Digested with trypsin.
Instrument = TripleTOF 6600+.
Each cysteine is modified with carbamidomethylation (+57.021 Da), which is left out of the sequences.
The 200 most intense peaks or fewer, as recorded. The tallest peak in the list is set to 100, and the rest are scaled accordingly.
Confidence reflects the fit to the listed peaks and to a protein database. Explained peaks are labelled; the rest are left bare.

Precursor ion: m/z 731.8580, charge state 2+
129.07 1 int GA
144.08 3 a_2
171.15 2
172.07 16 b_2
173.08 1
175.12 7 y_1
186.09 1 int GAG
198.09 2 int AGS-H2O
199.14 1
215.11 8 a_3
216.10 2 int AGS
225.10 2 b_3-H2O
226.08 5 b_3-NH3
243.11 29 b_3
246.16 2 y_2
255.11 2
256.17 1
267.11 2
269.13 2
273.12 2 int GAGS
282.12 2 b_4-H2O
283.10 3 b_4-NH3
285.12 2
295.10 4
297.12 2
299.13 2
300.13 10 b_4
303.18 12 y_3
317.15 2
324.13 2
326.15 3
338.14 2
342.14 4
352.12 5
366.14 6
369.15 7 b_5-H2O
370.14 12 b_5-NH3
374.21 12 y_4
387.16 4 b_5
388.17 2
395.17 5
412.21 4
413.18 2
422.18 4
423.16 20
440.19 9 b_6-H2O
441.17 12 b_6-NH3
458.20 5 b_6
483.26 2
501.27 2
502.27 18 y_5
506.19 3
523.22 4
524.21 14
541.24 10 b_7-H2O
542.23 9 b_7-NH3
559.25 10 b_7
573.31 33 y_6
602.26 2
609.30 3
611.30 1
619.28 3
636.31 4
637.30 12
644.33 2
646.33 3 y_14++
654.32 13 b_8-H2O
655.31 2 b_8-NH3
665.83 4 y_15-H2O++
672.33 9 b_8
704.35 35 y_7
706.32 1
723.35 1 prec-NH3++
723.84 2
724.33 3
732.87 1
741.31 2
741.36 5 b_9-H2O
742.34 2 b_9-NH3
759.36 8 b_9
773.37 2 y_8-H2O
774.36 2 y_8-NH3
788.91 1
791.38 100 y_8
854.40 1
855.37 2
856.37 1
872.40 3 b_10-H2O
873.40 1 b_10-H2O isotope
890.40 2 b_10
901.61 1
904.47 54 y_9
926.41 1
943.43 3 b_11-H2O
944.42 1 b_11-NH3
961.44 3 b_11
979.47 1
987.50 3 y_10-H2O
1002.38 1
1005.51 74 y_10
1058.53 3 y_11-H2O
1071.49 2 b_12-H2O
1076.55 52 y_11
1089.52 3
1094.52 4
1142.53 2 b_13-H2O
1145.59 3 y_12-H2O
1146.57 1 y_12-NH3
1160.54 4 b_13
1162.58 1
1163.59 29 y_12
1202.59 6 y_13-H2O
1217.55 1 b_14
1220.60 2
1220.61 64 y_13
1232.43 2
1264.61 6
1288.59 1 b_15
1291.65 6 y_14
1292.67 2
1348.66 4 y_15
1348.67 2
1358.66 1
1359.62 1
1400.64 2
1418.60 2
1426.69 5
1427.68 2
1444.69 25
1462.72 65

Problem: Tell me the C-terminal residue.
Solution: R, arginine.

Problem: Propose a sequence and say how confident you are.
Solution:
#1 NGAGSATLSMAQAGAR (prob. 0.99)

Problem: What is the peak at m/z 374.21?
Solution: m/z 374.21 is labelled y_4, which refers to the last 4 residues (AGAR), charge 1+.

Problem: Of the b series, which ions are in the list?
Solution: b2, b3, b4, b5, b6, b7, b8, b9, b10, b11, b13, b14 and b15.

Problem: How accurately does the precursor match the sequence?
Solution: The deviation from the calculated m/z of 731.8570 is +1.4 ppm.